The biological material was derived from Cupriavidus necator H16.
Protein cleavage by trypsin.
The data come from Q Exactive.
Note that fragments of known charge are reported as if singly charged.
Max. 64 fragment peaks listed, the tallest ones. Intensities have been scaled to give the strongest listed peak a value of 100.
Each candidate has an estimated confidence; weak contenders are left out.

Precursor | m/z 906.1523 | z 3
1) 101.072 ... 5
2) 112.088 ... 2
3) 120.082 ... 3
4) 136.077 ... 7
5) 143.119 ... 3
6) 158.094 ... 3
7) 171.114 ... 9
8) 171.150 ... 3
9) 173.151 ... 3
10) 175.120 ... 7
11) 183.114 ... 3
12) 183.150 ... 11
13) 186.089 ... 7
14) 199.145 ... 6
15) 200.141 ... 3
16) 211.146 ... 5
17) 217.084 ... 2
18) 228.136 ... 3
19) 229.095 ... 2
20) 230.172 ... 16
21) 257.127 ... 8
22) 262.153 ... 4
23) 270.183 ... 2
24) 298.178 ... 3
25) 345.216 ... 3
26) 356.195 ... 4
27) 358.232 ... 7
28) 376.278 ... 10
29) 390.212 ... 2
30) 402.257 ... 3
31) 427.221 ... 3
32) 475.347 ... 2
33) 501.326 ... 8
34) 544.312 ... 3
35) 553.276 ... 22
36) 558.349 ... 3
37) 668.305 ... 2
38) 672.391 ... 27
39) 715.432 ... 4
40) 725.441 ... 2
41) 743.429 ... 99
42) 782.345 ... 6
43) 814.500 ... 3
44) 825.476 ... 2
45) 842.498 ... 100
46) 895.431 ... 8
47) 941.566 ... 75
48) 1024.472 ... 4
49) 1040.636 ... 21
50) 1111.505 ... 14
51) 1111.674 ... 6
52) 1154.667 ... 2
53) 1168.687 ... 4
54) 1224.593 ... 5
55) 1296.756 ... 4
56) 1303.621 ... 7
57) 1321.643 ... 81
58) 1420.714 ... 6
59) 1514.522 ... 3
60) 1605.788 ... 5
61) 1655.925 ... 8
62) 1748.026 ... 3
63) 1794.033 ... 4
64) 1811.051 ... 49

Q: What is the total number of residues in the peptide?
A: A total of 24 residues.

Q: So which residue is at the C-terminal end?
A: R (arginine).

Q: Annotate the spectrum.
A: 175.12 [y1 +R], 262.15 [y2 +S], 390.21 [y3 +Q], 553.28 [y4 +Y], 668.31 [y5 +D], 782.35 [y6 +N], 895.43 [y7 +L], 1024.47 [y8 +E], 1111.51 [y9 +S], 1224.59 [y10 +L], 1321.64 [y11 +P], 1420.71 [y12 +V], 1605.79 [y14 +GQ], 402.26 [b2 +[TMT6plex]-TA], 501.33 [b3 +V], 558.35 [b4 +G], 672.39 [b5 +N], 743.43 [b6 +A], 842.50 [b7 +V], 941.57 [b8 +V], 1040.64 [b9 +V], 1111.67 [b10 +A], 1168.69 [b11 +G], 1296.76 [b12 +Q], 158.09 [y1-NH3], 825.48 [b7-NH3], 715.43 [a6], 814.50 [a7], 143.12 [int. AV-CO], 171.11 [int. AV], 171.15 [int. VV-CO], 183.15 [int. PL-CO], 186.09 [int. NA], 199.15 [int. VV], 200.14 [int. QV-CO], 211.15 [int. PL], 217.08 [int. SE], 228.14 [int. QV], 257.13 [int. AGQ], 270.18 [int. AVV], 298.18 [int. PLS], 356.20 [int. VAGQ], 427.22 [int. PLSE], 101.07 [imm(Q)], 112.09 [imm(R-NH3)], 136.08 [imm(Y)], 230.17 [whole tag]

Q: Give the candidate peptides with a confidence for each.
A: [TMT6plex]-TAVGNAVVVAGQVPLSELNDYQSR (confidence 0.99)